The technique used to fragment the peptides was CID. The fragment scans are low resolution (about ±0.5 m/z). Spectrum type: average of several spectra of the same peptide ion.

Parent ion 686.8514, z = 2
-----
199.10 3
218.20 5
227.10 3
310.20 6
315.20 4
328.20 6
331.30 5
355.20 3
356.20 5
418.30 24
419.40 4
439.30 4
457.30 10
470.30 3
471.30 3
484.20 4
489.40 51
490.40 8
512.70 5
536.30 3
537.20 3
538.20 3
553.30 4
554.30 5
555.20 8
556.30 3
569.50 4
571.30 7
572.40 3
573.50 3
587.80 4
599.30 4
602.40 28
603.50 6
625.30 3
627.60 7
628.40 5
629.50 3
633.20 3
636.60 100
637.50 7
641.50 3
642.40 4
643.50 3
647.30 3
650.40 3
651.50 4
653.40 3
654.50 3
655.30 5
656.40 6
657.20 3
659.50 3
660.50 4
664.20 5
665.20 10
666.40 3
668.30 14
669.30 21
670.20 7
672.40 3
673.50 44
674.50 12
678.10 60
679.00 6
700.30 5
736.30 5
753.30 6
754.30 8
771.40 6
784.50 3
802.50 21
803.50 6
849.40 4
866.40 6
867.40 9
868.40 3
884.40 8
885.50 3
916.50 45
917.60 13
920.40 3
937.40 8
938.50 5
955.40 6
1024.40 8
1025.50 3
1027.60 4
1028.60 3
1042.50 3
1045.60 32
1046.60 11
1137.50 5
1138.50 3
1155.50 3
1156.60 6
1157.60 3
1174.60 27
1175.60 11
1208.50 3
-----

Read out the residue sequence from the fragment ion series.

A precursor at m/z 686.8514 with charge 2+ means a neutral mass of 1371.688 Da.

y ions: C-terminus first, starting mass water plus a proton (19.018):
y2 218.20: +199.18 = possibly A + K/Q
y3 331.30: +113.10 = L/I
y4 418.30: +87.00 = S
y5 489.40: +71.10 = A
y6 602.40: +113.00 = L/I
y7 673.50: +71.10 = A
y8 802.50: +129.00 = E
y9 916.50: +114.00 = N
y10 1045.60: +129.10 = E
y11 1174.60: +129.00 = E
Whole peptide (MH+) minus the last y ion: 198.10 = possibly P + T, or V + V

Here is the b series, read from the N-terminus and starting from a proton (1.007):
b2 199.10: +198.09 = possibly P + T, or V + V
b3 328.20: +129.10 = E
b4 457.30: +129.10 = E
b5 571.30: +114.00 = N
b6 700.30: +129.00 = E
b7 771.40: +71.10 = A
b8 884.40: +113.00 = L/I
b9 955.40: +71.00 = A
b10 1042.50: +87.10 = S
b11 1155.50: +113.00 = L/I
What remains between the final b ion and the whole peptide (MH+, less water)? 199.18 = possibly A + K/Q

Combined: [198.09 Da]EENEALASL[199.18 Da]. These steps give only the mass of each gap. L = Leu or Ile.

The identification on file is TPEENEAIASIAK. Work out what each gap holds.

198.09 = TP (calculated 198.100)
199.18 = AK (calculated 199.132)
Its calculated mass is 1371.688 Da, and the precursor gives 1371.688.

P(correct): 99%
Peak labels: 199.10 (b2), 218.20 (y2), 310.20 (b3-H2O), 328.20 (b3), 331.30 (y3), 418.30 (y4), 419.40 (y4+i), 439.30 (b4-H2O), 457.30 (b4), 471.30 (y5-H2O), 489.40 (y5), 490.40 (y5+i), 553.30 (b5-H2O), 554.30 (b5-NH3), 571.30 (b5), 572.40 (b5+i), 602.40 (y6), 603.50 (y6+i), 636.60 (y12²⁺), 656.40 (y7-NH3), 673.50 (y7), 674.50 (y7+i), 678.10 (precursor-H2O²⁺), 700.30 (b6), 753.30 (b7-H2O), 754.30 (b7-NH3), 771.40 (b7), 784.50 (y8-H2O), 802.50 (y8), 803.50 (y8+i), 866.40 (b8-H2O), 867.40 (b8-NH3), 868.40 (b8-NH3+i), 884.40 (b8), 885.50 (b8+i), 916.50 (y9), 917.60 (y9+i), 937.40 (b9-H2O), 955.40 (b9), 1024.40 (b10-H2O), 1027.60 (y10-H2O), 1042.50 (b10), 1045.60 (y10), 1046.60 (y10+i), 1137.50 (b11-H2O), 1155.50 (b11), 1156.60 (y11-H2O), 1174.60 (y11), 1175.60 (y11+i)